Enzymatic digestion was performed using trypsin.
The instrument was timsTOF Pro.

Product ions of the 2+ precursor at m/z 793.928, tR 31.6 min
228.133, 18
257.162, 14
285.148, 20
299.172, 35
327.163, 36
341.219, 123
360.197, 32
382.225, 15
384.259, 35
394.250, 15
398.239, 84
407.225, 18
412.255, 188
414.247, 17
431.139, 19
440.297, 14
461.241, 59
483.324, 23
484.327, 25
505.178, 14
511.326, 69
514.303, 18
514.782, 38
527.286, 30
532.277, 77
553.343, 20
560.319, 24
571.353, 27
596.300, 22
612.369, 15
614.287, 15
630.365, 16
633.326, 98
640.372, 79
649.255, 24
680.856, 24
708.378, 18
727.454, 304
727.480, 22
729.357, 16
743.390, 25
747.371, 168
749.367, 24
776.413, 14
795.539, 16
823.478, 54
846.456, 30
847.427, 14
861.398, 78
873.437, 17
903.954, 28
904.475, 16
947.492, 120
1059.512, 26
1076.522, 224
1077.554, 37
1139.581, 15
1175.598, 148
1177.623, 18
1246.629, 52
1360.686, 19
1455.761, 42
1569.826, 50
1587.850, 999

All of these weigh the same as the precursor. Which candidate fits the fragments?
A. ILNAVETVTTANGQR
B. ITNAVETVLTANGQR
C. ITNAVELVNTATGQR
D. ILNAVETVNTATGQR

D, that is, ILNAVETVNTATGQR. For the b and y ions, the match counts are 13 for A, 1 for B, 6 for C and 16 for D.

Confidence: 99%
Fragment matches: int LN 228.133; int LNA 299.172; b(3)+ 341.219; y(3)+ 360.197; a(4)+ 384.259; b(4)-H2O+ 394.250; int LNAV 398.239; b(4)+ 412.255; y(4)+ 461.241; b(5)+ 511.326; y(5)+ 532.277; a(6)+ 612.369; y(6)+ 633.326; b(6)+ 640.372; y(13)++ 680.856; y(7)-H2O+ 729.357; y(7)+ 747.371; y(8)+ 846.456; y(9)+ 947.492; y(10)-NH3+ 1059.512; y(10)+ 1076.522; y(11)+ 1175.598; y(12)+ 1246.629; y(13)+ 1360.686; y(14)-H2O+ 1455.761